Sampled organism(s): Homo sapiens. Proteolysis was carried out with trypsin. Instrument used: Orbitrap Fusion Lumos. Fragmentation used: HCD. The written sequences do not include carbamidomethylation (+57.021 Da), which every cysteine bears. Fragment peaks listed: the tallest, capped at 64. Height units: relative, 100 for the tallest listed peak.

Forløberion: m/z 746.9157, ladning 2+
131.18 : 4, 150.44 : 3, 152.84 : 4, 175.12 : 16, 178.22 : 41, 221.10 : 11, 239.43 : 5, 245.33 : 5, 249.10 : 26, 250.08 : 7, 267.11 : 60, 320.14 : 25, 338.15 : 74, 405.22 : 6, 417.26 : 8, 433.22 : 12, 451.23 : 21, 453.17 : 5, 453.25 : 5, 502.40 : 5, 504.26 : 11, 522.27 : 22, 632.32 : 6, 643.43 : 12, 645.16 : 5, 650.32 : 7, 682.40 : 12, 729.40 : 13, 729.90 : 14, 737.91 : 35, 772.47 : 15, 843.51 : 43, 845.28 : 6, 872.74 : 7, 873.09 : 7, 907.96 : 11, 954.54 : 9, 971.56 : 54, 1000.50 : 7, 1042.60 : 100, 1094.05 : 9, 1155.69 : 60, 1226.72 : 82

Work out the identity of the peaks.
y1 (175.12), y2 (417.26), y4 (643.43), y5 (772.47), y6 (843.51), y7 (971.56), y8 (1042.60), y9 (1155.69), y10 (1226.72), y11^2 (682.40), b2 (267.11), b3 (338.15), b4 (451.23), b5 (522.27), b6 (650.32), y7-17 (954.54), b2-18 (249.10), b3-18 (320.14), b4-18 (433.22), b5-18 (504.26), b6-18 (632.32), p-18^2 (737.91)

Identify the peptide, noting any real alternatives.
EHALAQAELLK(gg)R (0.99)

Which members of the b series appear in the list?
b2, b3, b4, b5 and b6.

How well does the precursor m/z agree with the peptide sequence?
The m/z calculates to 746.9152, so the error is +0.7 ppm.

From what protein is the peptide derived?
Secretory carrier-associated membrane protein 1 (SCAMP1, O15126), residues 79 to 90.